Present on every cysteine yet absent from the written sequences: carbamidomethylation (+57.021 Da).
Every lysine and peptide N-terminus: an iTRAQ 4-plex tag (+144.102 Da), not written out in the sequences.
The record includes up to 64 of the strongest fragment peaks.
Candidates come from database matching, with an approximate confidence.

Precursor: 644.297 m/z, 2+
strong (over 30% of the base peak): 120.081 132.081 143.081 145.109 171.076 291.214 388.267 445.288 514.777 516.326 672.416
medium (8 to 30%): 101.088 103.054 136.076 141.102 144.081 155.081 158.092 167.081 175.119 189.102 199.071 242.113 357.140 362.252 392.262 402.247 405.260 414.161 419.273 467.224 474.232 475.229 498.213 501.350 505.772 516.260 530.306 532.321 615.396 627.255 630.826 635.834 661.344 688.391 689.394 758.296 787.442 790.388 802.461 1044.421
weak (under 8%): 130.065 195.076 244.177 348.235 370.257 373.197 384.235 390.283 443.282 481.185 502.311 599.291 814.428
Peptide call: VSAQMEYCR
Confidence: very likely, 85%
Modified residues: only the fixed ones | Monoisotopic mass: 1286.5869 Da | Bonds covered: 6 of 8 | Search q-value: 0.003 | Protein: Fibrinogen beta chain (FGB, P02675) | Location: 216-224 | Taxon: Homo sapiens | Cleavage: one end was not made by the enzyme
Marked peaks: 175.119 (y1) | 498.213 (y3) | 627.255 (y4) | 758.296 (y5) | 1044.421 (y8) | 244.177 (b1) | 402.247 (b3) | 530.306 (b4) | 661.344 (b5) | 790.388 (b6) | 158.092 (y1-17) | 481.185 (y3-17) | 384.235 (b3-18) | 502.311 (a4) | 136.076 (Y immonium) | 145.109 (tag ion)

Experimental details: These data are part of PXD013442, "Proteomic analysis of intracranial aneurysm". The sample is from Homo sapiens. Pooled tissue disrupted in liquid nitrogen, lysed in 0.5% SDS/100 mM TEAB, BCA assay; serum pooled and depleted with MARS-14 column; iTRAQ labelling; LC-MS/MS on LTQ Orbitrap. The sample: material: brain vessel tissue; groups in itraq mix: control and three intracranial aneurysm subgroups (pooled). Proteolysis was carried out with trypsin. Tandem mass spectra were obtained on LTQ Orbitrap by means of HCD fragmentation.